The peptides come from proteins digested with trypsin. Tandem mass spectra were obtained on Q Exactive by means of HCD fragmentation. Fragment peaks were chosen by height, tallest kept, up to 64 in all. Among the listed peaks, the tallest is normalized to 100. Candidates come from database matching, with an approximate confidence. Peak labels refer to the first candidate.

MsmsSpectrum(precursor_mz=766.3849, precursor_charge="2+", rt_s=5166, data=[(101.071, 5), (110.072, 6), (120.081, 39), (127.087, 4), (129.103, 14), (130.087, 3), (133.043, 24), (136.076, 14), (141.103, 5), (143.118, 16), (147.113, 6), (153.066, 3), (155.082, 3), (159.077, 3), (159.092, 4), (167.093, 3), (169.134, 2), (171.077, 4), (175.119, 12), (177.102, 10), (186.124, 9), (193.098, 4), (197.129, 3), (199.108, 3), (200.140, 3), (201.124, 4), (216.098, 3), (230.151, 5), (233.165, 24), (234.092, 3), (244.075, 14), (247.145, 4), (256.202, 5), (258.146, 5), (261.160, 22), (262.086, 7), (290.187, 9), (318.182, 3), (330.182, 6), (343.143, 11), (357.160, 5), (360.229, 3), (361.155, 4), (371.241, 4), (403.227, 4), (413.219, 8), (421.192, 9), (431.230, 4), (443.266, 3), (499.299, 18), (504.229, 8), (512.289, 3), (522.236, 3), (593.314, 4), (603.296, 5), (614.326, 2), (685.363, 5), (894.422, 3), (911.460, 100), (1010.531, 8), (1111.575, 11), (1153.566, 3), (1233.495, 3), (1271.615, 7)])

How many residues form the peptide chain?
It contains 13 residues.

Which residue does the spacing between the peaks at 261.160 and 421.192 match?
The distance between the peaks is 160.032, which fits the residue mass of cysteine (C) with carbamidomethylation, 160.031.

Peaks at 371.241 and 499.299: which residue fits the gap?
Subtraction gives 128.058, which matches the residue mass of glutamine (Q) (128.059).

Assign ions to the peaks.
y1+ +R 175.119
y3+ +PV 371.241
y4+ +Q 499.299
y5+ +D 614.326
y6+ +A 685.363
y8+ +PE 911.460
y9+ +V 1010.531
y10+ +T 1111.575
y11+ +C(cam) 1271.615
b2+ +FL 261.160
b3+ +C(cam) 421.192
b4+ +T 522.236
b4-H2O+ 504.229
b5-H2O+ 603.296
a2+ 233.165
int(VP-CO) 169.134
int(VP) 197.129
int(TV) 201.124
int(C(cam)T-CO) 234.092
int(C(cam)T-H2O) 244.075
int(C(cam)T) 262.086
int(C(cam)TV-H2O) 343.143
int(C(cam)TV) 361.155
immonium Q 101.071
immonium F 120.081
immonium C(cam) 133.043

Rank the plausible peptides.
#1 FLC(cam)TVPEADQPVR (99%)

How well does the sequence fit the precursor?
Taking 766.3823 as the calculated m/z, the error equals +3.4 ppm.

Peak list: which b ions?
b2, b3 and b4.